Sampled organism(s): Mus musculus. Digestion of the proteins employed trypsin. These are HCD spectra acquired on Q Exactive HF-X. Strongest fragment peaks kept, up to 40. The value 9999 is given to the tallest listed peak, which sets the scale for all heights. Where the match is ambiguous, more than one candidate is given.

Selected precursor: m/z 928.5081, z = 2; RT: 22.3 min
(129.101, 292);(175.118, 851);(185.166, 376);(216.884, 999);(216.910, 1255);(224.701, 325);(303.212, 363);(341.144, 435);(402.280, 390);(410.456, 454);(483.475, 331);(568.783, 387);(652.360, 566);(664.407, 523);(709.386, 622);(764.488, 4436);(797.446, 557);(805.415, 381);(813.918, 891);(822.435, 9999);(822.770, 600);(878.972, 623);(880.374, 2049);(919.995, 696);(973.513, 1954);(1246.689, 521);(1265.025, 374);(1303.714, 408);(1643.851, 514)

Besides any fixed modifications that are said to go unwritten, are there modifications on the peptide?
The answer is no.

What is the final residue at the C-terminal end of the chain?
That is arginine (R).

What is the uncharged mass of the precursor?
Neutral mass: 1855.002 Da; formula: (m/z − 1.00728) × 2.

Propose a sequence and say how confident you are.
1) VIPENGPAAQDPHKVKR - confident, 99%

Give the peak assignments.
y1 (175.118); a2 (185.166); y2 (303.212); int. PEN (341.144); y3 (402.280); y12^2 (652.360); y13^2 (709.386); y6 (764.488); y15-NH3^2 (813.918); y15^2 (822.435); y16^2 (878.972); prec-NH3^2 (919.995); y11 (1246.689); y12 (1303.714); y15 (1643.851)